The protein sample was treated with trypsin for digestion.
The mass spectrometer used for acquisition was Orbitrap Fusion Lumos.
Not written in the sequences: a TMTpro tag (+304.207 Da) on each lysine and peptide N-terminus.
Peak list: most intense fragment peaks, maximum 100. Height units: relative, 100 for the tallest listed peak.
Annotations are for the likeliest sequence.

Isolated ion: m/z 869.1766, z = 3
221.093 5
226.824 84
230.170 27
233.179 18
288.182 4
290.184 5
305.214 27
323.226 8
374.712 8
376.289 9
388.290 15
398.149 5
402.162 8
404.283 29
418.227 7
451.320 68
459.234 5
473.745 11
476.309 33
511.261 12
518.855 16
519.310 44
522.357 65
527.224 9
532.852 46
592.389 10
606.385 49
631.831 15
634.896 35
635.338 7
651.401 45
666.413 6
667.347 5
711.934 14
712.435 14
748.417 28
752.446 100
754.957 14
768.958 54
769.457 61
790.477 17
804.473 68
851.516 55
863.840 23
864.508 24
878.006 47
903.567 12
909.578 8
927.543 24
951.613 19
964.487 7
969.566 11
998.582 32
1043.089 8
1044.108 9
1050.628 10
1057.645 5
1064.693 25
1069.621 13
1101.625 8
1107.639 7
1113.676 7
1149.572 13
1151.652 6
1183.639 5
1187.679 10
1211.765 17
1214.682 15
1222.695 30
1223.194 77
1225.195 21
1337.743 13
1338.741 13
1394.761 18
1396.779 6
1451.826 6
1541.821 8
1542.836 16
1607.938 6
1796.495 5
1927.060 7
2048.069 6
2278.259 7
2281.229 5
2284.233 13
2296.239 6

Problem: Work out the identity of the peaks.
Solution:
- y1, 451.32
- y2, 522.36
- y3, 651.40
- y4, 752.45
- y5, 851.52
- y6, 998.58
- y7, 1069.62
- y10, 1337.74
- y11, 1394.76
- y12, 1541.82
- y14++, 1044.11
- y15++, 1101.63
- b1, 404.28
- b2, 519.31
- b3, 951.61
- b3++, 476.31
- b4, 1064.69
- b4++, 532.85
- b5, 1211.77
- b5++, 606.39
- b6++, 634.90
- b8++, 711.93
- b9++, 768.96
- b10, 1607.94
- b10++, 804.47
- b11++, 878.01
- b12++, 927.54
- a1, 376.29
- cleaved tag, 305.21
- b8++ isotope, 712.44
- b9++ isotope, 769.46
- y10 isotope, 1338.74

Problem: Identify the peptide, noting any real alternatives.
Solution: VDKIFGPGNAFVTEAK
Estimated probability: 0.99

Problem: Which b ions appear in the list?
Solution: b1, b2, b3, b4, b5, b6, b8, b9, b10, b11 and b12.